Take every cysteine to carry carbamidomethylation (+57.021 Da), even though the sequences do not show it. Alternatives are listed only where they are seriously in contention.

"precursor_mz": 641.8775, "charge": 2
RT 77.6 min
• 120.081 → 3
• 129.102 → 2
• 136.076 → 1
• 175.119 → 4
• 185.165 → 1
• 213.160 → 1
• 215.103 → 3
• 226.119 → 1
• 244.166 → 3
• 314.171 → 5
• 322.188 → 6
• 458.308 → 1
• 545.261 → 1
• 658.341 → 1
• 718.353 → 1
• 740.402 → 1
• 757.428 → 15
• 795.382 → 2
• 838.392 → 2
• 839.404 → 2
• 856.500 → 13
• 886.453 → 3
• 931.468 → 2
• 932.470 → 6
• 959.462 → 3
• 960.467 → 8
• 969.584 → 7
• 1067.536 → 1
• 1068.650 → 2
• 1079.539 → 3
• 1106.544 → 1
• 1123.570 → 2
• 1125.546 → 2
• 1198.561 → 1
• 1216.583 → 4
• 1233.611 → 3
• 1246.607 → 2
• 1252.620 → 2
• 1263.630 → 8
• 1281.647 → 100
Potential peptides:
1. VDVLVNNAGILR	confident, 99%
Theoretical neutral mass: 1281.7405 Da
Error: -0.0 ppm
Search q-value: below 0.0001
Assigned peaks:
• 120.081 → 3 (unassigned)
• 129.102 → 2 (unassigned)
• 136.076 → 1 (unassigned)
• 175.119 → 4 (y1)
• 185.165 → 1 (unassigned)
• 213.160 → 1 (unassigned)
• 215.103 → 3 (b2)
• 226.119 → 1 (unassigned)
• 244.166 → 3 (unassigned)
• 314.171 → 5 (b3)
• 322.188 → 6 (unassigned)
• 458.308 → 1 (y4)
• 545.261 → 1 (unassigned)
• 658.341 → 1 (unassigned)
• 718.353 → 1 (unassigned)
• 740.402 → 1 (y7-17)
• 757.428 → 15 (y7)
• 795.382 → 2 (unassigned)
• 838.392 → 2 (unassigned)
• 839.404 → 2 (unassigned)
• 856.500 → 13 (y8)
• 886.453 → 3 (unassigned)
• 931.468 → 2 (unassigned)
• 932.470 → 6 (unassigned)
• 959.462 → 3 (unassigned)
• 960.467 → 8 (unassigned)
• 969.584 → 7 (y9)
• 1067.536 → 1 (unassigned)
• 1068.650 → 2 (y10)
• 1079.539 → 3 (unassigned)
• 1106.544 → 1 (unassigned)
• 1123.570 → 2 (unassigned)
• 1125.546 → 2 (unassigned)
• 1198.561 → 1 (unassigned)
• 1216.583 → 4 (unassigned)
• 1233.611 → 3 (unassigned)
• 1246.607 → 2 (unassigned)
• 1252.620 → 2 (unassigned)
• 1263.630 → 8 (unassigned)
• 1281.647 → 100 (unassigned)

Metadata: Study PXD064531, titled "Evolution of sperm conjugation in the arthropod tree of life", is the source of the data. Conditions of this sample: organism: Cuerna striata; material: spermatostyles (pooled from several males); extract: SDS-PAGE gel slice, in-gel tryptic digest; fraction: gel slice 2. enzyme=trypsin. Source instrument: Orbitrap Fusion Lumos.